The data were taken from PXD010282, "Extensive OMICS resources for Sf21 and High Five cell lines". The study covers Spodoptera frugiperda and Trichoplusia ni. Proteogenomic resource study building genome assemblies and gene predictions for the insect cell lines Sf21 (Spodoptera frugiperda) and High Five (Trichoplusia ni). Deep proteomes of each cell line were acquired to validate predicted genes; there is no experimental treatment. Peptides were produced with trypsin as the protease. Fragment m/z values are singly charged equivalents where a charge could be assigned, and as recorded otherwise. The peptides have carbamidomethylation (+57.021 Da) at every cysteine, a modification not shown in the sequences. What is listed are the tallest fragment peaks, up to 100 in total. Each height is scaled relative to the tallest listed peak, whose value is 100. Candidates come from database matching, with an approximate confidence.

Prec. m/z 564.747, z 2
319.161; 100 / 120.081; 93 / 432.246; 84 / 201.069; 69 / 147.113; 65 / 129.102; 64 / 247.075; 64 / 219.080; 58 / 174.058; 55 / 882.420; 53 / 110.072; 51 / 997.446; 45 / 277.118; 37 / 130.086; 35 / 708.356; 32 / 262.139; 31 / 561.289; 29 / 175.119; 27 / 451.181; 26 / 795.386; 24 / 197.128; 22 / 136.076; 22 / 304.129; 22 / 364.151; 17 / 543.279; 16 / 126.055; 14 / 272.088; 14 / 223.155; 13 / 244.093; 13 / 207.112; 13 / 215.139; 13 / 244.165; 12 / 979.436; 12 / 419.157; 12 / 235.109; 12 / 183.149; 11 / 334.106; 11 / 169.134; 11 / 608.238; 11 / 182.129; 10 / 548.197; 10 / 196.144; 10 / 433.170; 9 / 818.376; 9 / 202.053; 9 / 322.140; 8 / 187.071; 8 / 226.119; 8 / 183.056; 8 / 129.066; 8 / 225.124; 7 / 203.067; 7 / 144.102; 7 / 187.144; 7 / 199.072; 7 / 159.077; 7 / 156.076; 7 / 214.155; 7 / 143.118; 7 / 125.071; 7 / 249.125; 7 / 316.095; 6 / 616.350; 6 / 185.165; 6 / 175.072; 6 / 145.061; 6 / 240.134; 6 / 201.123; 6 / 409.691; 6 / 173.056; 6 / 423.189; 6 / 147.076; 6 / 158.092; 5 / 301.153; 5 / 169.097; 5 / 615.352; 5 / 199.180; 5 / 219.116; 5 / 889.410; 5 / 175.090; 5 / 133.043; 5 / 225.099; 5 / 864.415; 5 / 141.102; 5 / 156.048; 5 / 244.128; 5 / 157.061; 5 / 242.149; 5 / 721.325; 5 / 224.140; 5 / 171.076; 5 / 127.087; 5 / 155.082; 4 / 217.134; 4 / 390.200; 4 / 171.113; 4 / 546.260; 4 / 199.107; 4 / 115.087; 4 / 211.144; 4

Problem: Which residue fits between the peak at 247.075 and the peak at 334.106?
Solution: The interval measures 87.031 and matches serine (S), residue mass 87.032.

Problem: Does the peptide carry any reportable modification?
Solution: The answer is no.

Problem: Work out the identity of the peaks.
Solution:
mz,ion
147.113,y1
262.139,y2
319.161,y3
432.246,y4
561.289,y5
708.356,y6
795.386,y7
882.420,y8
997.446,y9
247.075,b2
334.106,b3
129.102,y1-H2O
130.086,y1-NH3
244.128,y2-H2O
301.153,y3-H2O
543.279,y5-H2O
864.415,y8-H2O
979.436,y9-H2O
316.095,b3-H2O
219.080,a2
143.118,int IG-CO
145.061,int GD-CO
147.076,int SS-CO
157.061,int SS-H2O
171.113,int IG
173.056,int GD
175.072,int SS
203.067,int DS
207.112,int SF-CO
235.109,int SF
249.125,int FE-CO
277.118,int FE
304.129,int SSF-H2O
322.140,int SSF
364.151,int SFE
390.200,int FEI
451.181,int SSFE
120.081,Imm-F

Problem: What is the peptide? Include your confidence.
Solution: MDSSFEIGDK (almost certain, 99%)